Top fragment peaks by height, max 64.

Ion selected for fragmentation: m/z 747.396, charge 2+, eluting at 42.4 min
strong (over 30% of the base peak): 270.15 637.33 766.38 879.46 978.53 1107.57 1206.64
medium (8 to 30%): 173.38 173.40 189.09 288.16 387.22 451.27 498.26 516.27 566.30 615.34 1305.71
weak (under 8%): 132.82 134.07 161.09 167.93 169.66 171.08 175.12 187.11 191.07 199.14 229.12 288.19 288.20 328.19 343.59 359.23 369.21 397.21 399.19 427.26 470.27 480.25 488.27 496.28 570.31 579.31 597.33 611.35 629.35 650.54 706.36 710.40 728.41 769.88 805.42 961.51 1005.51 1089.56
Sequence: TSVVEVLEADYLR - confident
Mods: none
Elemental formula: C66H108N16O23
Monoisotopic mass: 1492.7773 Da
Matched intensity: 87%
Backbone bonds with an ion: 11 of 12
Source protein: Glutathione transport system permease protein GsiC (gsiC2, A0A0D8FQU3)
Protein positions: 224-236
Order not fixed by the main ion series: T1-S2
Annotation: 161.09 a2, 171.08 b2-H2O, 175.12 y1, 187.11 int(SV), 189.09 b2, 199.14 int(VV), 229.12 int(VE), 270.15 b3-H2O, 288.16 b3, 288.20 y2, 328.19 int(VVE), 359.23 a4, 369.21 b4-H2O, 387.22 b4, 427.26 int(VVEV), 451.27 y3, 498.26 b5-H2O, 516.27 b5, 566.30 y4, 597.33 b6-H2O, 615.34 b6, 637.33 y5, 710.40 b7-H2O, 766.38 y6, 879.46 y7, 978.53 y8, 1089.56 y9-H2O, 1107.57 y9, 1206.64 y10, 1305.71 y11

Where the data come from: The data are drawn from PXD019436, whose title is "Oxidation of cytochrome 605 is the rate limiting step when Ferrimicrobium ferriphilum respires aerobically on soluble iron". Sample source (organism): Ferrimicrobium acidiphilum DSM 19497. The sample: run type: fraction series; strain: DSM 19497; material: cells; fraction: basic reverse phase fraction 09. Cleaved with trypsin. Data were collected with HCD fragmentation on Orbitrap Fusion.